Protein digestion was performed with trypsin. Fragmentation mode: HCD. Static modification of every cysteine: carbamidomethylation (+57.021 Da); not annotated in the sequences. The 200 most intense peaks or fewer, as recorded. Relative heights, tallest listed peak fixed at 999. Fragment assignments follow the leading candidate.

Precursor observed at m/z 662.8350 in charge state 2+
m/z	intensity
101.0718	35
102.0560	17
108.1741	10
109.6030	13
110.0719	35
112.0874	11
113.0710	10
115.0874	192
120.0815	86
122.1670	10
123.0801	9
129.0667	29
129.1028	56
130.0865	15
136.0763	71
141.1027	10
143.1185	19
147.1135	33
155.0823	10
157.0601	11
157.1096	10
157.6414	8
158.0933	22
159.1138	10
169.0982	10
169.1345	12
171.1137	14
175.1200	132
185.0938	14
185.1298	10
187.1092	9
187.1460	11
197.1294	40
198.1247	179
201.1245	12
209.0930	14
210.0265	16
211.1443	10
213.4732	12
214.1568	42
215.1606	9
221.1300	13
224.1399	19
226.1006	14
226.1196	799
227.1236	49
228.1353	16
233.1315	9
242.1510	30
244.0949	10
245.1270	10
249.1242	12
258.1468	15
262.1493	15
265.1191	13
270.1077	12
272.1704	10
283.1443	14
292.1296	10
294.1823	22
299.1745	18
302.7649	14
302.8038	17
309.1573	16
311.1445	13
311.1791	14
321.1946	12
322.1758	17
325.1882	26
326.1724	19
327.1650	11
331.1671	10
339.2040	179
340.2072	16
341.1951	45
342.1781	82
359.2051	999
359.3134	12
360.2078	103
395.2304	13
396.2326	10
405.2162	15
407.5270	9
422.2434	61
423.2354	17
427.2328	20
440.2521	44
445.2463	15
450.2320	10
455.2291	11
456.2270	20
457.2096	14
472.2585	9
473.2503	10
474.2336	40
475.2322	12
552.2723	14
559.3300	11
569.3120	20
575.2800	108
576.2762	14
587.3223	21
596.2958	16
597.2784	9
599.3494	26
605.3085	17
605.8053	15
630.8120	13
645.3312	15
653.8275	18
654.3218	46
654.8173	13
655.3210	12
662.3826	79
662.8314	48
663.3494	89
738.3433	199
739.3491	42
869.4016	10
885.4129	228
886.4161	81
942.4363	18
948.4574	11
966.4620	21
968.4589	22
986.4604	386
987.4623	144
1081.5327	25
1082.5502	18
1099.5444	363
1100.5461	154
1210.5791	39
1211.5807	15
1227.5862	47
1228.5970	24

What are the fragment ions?
175.1200 y_1 +R | 262.1493 y_2 +S | 359.2051 y_3 +P | 474.2336 y_4 +D | 575.2800 y_5 +T | 738.3433 y_6 +Y | 885.4129 y_7 +F | 986.4604 y_8 +T | 1099.5444 y_9 +L | 226.1196 b_2 +PQ | 339.2040 b_3 +L | 440.2521 b_4 +T | 587.3223 b_5 +F | 966.4620 b_8 +YTD | 157.1096 y_1-H2O | 158.0933 y_1-NH3 | 245.1270 y_2-NH3 | 341.1951 y_3-H2O | 342.1781 y_3-NH3 | 456.2270 y_4-H2O | 457.2096 y_4-NH3 | 968.4589 y_8-H2O | 1081.5327 y_9-H2O | 1210.5791 y_10-NH3 | 209.0930 b_2-NH3 | 321.1946 b_3-H2O | 322.1758 b_3-NH3 | 422.2434 b_4-H2O | 569.3120 b_5-H2O | 948.4574 b_8-H2O | 198.1247 a_2 | 559.3300 a_5 | 653.8275 prec-H2O 2+ | 654.3218 prec-NH3 2+ | 662.8314 prec 2+ | 185.0938 internal-PS | 214.1568 internal-QL-CO | 221.1300 internal-TF-CO | 242.1510 internal-QL | 249.1242 internal-TF | 265.1191 internal-YT | 101.0718 immonium Q | 112.0874 immonium R-NH3 | 120.0815 immonium F | 136.0763 immonium Y | 215.1606 internal-QL-CO M+1 | 227.1236 b_2 M+1 | 340.2072 b_3 M+1 | 360.2078 y_3 M+1 | 475.2322 y_4 M+1 | 654.8173 prec-NH3 2+ M+1 | 655.3210 prec-NH3 2+ M+2 | 739.3491 y_6 M+1 | 886.4161 y_7 M+1 | 987.4623 y_8 M+1 | 1100.5461 y_9 M+1 | 1211.5807 y_10-NH3 M+1

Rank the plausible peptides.
PQLTFYTDPSR
Confidence in the match: 99%
Could also be: none

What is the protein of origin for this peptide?
Astrotactin-1 (Astn1, Q61137, Mus musculus), residues 357 to 367; it is shared, with other genes numbering 1.